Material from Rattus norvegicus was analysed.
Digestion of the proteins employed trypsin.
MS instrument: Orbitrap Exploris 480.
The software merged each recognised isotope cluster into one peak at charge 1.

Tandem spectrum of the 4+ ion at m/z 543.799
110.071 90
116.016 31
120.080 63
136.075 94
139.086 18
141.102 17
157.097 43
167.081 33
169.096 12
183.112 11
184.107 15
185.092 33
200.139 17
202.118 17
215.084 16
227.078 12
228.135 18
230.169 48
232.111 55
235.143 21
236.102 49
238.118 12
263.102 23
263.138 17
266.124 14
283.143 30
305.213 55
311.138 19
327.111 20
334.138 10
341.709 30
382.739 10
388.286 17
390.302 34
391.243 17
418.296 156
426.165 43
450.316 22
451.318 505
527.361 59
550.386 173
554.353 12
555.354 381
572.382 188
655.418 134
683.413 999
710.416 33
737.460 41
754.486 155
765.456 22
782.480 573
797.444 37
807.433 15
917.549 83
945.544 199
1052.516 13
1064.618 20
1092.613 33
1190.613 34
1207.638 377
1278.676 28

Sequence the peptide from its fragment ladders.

The precursor at m/z 543.799 with charge 4+ has a neutral mass of 2171.167 Da.

y series | from C-terminus | start H2O + H+ (19.018):
y1 451.318: +432.300 = K(+304.21)
y2 550.386: +99.068 = V
y3 710.416: +160.030 = C(+57.02)
y4 797.444: +87.028 = S
Taking the last y ion from MH+ leaves 1374.73 = residues not identified by this step

b series, read from the N-terminus, beginning at a proton (1.007):
b1 418.296: +417.289 = L/I with the terminal +304.21
b2 555.354: +137.058 = H
b3 683.413: +128.059 = Q
b4 782.480: +99.067 = V
b5 945.544: +163.064 = Y
b6 1092.613: +147.069 = F
b7 1207.638: +115.025 = D
b8 1278.676: +71.038 = A

From b 1278.676, y 797.444 and the neutral mass: 97.06 = P

(+304.21)-LHQVYFDAPSC(+57.02)VK(+304.21) is the matched peptide, and its calculated mass is 2171.169 Da. Telling L from I takes more than these masses.

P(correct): 99%
Peak annotations: [(110.071, "H immonium"), (120.080, "F immonium"), (136.075, "Y immonium"), (141.102, "AP-CO internal"), (157.097, "PS-CO internal"), (167.081, "PS-H2O internal"), (169.096, "AP internal"), (185.092, "PS internal"), (200.139, "QV-CO internal"), (228.135, "QV internal"), (235.143, "VY-CO internal"), (263.102, "FD internal"), (263.138, "VY internal"), (266.124, "HQ internal"), (283.143, "YF-CO internal"), (305.213, "cleaved tag"), (311.138, "YF internal"), (334.138, "FDA internal"), (382.739, "b4-H2O²⁺"), (390.302, "a1"), (418.296, "b1"), (426.165, "YFD internal"), (451.318, "y1"), (527.361, "a2"), (550.386, "y2"), (555.354, "b2"), (655.418, "a3"), (683.413, "b3"), (710.416, "y3"), (754.486, "a4"), (765.456, "b4-NH3"), (782.480, "b4"), (797.444, "y4"), (917.549, "a5"), (945.544, "b5"), (1064.618, "a6"), (1092.613, "b6"), (1190.613, "b7-NH3"), (1207.638, "b7"), (1278.676, "b8")]